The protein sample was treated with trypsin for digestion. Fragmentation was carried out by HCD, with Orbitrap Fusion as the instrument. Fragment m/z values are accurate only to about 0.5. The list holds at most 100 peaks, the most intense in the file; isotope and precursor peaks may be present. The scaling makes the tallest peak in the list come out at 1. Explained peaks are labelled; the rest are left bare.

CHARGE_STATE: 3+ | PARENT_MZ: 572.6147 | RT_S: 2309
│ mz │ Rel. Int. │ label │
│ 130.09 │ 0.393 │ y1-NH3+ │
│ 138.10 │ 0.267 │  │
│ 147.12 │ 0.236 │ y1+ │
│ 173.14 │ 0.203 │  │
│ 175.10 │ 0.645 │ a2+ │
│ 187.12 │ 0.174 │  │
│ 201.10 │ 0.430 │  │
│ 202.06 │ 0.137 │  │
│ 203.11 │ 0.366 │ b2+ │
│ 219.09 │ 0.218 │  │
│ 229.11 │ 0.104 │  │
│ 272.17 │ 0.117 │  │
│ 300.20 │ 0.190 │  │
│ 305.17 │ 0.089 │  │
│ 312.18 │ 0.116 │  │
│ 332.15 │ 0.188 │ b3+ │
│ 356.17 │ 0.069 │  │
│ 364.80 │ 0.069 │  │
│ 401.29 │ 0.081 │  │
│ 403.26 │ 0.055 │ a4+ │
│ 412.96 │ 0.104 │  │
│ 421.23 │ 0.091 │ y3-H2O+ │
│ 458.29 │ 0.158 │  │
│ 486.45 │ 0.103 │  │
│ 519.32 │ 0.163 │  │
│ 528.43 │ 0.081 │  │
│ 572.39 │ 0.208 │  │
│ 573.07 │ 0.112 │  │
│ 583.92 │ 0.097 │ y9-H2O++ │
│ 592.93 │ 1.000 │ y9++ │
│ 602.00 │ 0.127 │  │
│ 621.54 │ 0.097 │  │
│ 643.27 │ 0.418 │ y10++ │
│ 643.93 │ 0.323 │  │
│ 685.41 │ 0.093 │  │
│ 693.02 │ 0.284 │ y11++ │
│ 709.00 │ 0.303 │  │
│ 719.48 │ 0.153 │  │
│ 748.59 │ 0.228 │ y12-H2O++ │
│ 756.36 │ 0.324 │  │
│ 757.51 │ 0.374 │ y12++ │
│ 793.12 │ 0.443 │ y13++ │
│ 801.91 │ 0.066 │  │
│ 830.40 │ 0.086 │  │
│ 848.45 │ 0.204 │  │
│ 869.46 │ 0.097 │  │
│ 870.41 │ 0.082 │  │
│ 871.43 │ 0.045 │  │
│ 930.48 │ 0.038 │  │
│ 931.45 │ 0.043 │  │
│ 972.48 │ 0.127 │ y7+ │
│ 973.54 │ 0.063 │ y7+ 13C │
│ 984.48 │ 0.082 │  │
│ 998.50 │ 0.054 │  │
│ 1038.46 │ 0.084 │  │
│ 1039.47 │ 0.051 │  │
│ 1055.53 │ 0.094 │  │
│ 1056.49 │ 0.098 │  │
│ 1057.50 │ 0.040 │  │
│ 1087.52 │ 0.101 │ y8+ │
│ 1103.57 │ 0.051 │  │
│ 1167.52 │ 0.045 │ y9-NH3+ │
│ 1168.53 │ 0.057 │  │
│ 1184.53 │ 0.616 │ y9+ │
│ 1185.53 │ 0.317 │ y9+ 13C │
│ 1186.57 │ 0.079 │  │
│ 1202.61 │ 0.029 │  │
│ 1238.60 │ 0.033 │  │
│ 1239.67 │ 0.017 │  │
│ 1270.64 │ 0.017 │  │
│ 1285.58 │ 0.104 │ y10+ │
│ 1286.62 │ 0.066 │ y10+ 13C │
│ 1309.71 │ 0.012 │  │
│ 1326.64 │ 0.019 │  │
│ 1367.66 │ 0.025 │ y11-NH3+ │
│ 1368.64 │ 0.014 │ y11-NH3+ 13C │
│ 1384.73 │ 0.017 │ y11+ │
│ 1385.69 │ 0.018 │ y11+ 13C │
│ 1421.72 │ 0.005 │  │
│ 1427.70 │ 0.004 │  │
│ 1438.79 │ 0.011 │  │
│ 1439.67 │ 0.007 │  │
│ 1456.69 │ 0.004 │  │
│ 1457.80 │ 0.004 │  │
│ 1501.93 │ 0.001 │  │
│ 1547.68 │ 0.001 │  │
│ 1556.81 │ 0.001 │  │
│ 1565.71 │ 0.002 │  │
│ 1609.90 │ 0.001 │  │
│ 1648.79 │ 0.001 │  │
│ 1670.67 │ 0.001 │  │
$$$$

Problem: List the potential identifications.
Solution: MAEVTPDTIRYYEK
Certainty: 0.99
Runners-up: none close

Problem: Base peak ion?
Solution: Peak m/z 592.93 -> y9++: the last 9 residues (PDTIRYYEK), charge 2+.